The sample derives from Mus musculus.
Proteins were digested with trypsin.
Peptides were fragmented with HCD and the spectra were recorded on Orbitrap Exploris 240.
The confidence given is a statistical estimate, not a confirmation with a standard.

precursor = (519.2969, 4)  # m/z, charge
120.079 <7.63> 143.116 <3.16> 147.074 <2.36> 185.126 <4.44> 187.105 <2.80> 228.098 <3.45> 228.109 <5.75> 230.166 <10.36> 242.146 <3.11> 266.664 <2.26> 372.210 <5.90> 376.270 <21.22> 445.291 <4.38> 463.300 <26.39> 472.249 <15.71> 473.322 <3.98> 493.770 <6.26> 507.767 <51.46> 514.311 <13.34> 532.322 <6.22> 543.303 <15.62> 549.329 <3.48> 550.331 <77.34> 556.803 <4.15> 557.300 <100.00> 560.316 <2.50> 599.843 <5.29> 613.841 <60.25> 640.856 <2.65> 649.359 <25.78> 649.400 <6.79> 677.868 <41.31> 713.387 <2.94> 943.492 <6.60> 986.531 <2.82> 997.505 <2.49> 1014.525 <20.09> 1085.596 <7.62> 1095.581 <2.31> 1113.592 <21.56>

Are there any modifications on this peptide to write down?
Yes, the peptide has a TMT 6/10/11-plex tag on the N-terminus and a TMT 6/10/11-plex tag on K16.

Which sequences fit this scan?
{"[+229.1629]-LREDAEAVLAGAVSSK[+229.1629]": 0.99}

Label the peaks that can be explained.
376.270 y1 | 463.300 y2 | 550.331 y3 | 649.400 y4 | 372.210 b4^2 | 943.492 b6 | 472.249 b6^2 | 1014.525 b7 | 507.767 b7^2 | 1113.592 b8 | 557.300 b8^2 | 613.841 b9^2 | 649.359 b10^2 | 677.868 b11^2 | 713.387 b12^2 | 445.291 y2-18 | 532.322 y3-18 | 266.664 y3-18^2 | 997.505 b7-17 | 1095.581 b8-18 | 986.531 a7 | 1085.596 a8 | 185.126 internal LA | 187.105 internal VS | 242.146 internal LAG | 230.166 tag ion